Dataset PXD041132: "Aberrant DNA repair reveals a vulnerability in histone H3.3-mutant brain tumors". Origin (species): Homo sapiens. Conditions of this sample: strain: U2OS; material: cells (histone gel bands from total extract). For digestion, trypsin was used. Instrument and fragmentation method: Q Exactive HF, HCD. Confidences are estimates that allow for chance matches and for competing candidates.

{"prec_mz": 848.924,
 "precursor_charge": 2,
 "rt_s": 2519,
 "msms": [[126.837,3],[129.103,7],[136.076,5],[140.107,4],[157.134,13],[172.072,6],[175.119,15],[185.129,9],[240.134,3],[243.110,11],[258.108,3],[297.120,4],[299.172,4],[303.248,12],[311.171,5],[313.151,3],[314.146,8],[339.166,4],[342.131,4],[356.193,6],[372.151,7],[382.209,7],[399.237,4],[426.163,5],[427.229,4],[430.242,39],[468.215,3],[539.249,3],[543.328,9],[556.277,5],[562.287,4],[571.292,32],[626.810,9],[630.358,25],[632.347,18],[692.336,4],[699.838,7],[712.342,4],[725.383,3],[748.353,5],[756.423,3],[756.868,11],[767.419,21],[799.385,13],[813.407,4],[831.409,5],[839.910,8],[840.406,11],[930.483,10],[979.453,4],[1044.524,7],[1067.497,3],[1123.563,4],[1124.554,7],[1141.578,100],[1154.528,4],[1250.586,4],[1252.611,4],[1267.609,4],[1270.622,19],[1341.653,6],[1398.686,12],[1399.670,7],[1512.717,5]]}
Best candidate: ALNGAEPNYHSLPSAR
Confidence: 99%
Elemental formula: C73H113N23O24; Theoretical neutral mass: 1695.8329 Da; Bonds covered: 13 of 15; Protein: Ragulator complex protein LAMTOR1 (LAMTOR1, Q6IAA8); Position in protein: 32-47; Protein's organism: Homo sapiens; Observed mass: 1695.833 Da
Peak annotations: y1 at 175.119 | y4 at 430.242 | y5 at 543.328 | y6 at 630.358 | y7 at 767.419 | y8 at 930.483 | y9 at 1044.524 | y10 at 1141.578 | y10++ at 571.292 | y11 at 1270.622 | y12 at 1341.653 | y13 at 1398.686 | y13++ at 699.838 | y14 at 1512.717 | y14++ at 756.868 | y15++ at 813.407 | b2 at 185.129 | b3 at 299.172 | b4 at 356.193 | b5 at 427.229 | b6 at 556.277 | b10 at 1067.497 | b11 at 1154.528 | b12 at 1267.609 | y10-H2O at 1123.563 | y10-NH3 at 1124.554 | y10-H2O++ at 562.287 | y11-H2O at 1252.611 | y11-H2O++ at 626.810 | y14-NH3++ at 748.353 | b4-NH3 at 339.166 | b6-NH3 at 539.249 | b12-NH3 at 1250.586 | a2 at 157.134 | a5 at 399.237 | precursor-NH3++ at 840.406 | NG internal at 172.072 | NGA internal at 243.110 | GAE internal at 258.108 | NGAE internal at 372.151 | PNYHSL internal at 712.342 | imm Y at 136.076